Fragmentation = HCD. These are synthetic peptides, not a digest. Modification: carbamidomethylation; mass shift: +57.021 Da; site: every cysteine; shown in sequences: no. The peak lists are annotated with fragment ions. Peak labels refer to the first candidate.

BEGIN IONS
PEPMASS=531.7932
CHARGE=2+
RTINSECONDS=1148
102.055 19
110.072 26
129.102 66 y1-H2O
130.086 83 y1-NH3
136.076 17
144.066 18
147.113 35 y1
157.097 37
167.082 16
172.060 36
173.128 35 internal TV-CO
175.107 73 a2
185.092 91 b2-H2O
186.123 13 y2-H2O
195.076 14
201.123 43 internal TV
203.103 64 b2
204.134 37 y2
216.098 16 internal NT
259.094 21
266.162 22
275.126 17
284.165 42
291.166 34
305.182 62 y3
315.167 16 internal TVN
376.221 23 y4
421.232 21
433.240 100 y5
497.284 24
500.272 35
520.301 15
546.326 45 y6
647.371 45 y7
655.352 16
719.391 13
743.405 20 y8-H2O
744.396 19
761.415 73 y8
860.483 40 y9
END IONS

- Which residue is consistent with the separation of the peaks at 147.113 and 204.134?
  The spacing comes out at 57.021. That corresponds to glycine (G), residue mass 57.021.

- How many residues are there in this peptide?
  Residue count: 11.

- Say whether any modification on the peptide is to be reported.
  No, nothing to report.

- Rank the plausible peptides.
  TTVNTIGATGK, probability 99%

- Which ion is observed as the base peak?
  m/z 433.240 is identified as y5, representing the last 5 residues (GATGK), charge 1+.